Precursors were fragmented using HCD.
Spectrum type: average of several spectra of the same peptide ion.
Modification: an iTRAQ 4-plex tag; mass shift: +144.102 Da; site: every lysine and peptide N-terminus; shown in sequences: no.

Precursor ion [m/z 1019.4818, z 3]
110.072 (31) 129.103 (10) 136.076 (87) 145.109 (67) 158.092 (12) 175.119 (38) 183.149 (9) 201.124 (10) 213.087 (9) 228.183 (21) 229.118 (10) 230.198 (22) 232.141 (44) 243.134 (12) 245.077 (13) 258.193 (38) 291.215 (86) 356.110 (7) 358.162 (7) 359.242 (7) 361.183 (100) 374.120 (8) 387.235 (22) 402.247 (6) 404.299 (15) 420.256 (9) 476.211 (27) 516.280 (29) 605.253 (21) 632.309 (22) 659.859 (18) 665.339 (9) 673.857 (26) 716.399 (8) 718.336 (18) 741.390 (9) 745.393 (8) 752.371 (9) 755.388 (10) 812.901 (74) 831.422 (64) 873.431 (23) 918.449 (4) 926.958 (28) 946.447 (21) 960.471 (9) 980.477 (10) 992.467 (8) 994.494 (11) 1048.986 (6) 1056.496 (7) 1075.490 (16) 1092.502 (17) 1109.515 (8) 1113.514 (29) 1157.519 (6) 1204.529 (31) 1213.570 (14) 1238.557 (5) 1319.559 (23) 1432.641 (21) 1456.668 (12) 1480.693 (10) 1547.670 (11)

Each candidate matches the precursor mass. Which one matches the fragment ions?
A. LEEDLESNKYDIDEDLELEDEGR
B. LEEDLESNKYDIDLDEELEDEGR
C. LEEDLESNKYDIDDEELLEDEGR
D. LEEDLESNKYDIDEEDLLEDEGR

Candidate D: LEEDLESNKYDIDEEDLLEDEGR. Matching b and y ions: 23 for A, 22 for B, 24 for C and 26 for D.

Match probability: 99%
Fragment annotation:
136.08  imm(Y)
145.11  cleaved tag
158.09  y1-17
175.12  y1
201.12  internal-DL-28
229.12  internal-DL
230.20  a1
232.14  y2
243.13  internal-LE
245.08  internal-ED
258.19  b1
356.11  internal-EED-18
358.16  internal-EDL
359.24  a2
361.18  y3
374.12  internal-EED
387.24  b2
476.21  y4
516.28  b3
605.25  y5
665.34  b9-17^2+
673.86  b9^2+
718.34  y6
755.39  b10^2+
812.90  b11^2+
831.42  y7
873.43  b6
918.45  b13-17^2+
926.96  b13^2+
946.45  y8
960.47  b7
1048.99  y16^2+
1056.50  b8-18
1075.49  y9
1092.50  y17^2+
1113.51  b16^2+
1204.53  y10
1213.57  y19^2+
1319.56  y11
1432.64  y12
1547.67  y13